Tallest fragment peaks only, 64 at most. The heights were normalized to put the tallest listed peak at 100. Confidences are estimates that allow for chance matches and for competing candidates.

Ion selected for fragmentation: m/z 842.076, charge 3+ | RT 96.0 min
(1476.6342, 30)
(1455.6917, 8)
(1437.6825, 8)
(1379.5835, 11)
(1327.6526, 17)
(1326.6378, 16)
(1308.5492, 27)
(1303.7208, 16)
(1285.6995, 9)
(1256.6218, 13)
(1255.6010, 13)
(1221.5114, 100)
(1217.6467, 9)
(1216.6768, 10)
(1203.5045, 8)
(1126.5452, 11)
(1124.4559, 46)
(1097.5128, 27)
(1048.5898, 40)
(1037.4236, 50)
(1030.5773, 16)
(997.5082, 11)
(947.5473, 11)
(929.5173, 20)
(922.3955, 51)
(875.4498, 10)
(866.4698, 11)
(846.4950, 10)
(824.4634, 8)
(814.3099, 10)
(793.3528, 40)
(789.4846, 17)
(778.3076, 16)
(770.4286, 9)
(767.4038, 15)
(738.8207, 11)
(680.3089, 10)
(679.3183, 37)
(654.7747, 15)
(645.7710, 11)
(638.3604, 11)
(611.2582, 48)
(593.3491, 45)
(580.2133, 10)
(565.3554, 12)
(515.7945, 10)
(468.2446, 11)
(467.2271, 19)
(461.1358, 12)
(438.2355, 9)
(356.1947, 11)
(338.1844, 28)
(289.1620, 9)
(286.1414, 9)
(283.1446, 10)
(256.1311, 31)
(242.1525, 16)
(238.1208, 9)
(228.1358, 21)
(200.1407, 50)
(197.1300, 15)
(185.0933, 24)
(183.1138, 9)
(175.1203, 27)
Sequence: KFFGLPVGTTPASPSN(deam)ENPDEYR
How sure: 99%
Modified residues: deamidation on N16
Chemical formula: C113H166N28O38
Calculated monoisotopic mass: 2523.1918 Da
Share of listed intensity explained: 62%
Bond coverage: 14 of 22
Protein: Transferrin (692564, O97158)
Residues: 246-268
Organism: Bombyx mori
Observed mass: 2523.206 Da
Residues the ladder does not order: K1-L5, P6-G8, N18-D20
Ion assignments:
y(10) 1221.5114
y(7) 922.3955
y(8) 1037.4236
y(10)++ 611.2582
y(9) 1124.4559
b(5) 593.3491
b(10) 1048.5898
y(6) 793.3528
int. PAS 256.1311
y(13) 1476.6342
y(2) 338.1844
y(1) 175.1203
y(11) 1308.5492
int. SP 185.0933
y(3) 467.2271
b(10)-H2O 1030.5773
b(13) 1303.7208
int. PV 197.1300
y(11)++ 654.7747
a(5) 565.3554
y(13)++ 738.8207
b(9) 947.5473
y(12) 1379.5835
y(11)-H2O++ 645.7710
b(10)-H2O++ 515.7945
b(8) 846.4950
b(12) 1216.6768
int. PAS-H2O 238.1208
b(13)-H2O 1285.6995
y(10)-H2O 1203.5045

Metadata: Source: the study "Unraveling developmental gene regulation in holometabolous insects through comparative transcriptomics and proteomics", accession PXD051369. Sample origin: Bombyx mori. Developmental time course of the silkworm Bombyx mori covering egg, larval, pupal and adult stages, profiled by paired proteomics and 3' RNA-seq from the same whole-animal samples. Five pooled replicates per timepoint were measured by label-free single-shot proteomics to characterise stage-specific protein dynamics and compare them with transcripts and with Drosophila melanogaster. Experimental condition: material: whole animal; time: egg, freshly laid (white); stage: egg. The digesting enzyme was trypsin. Run on Orbitrap Exploris 480, fragmented with HCD.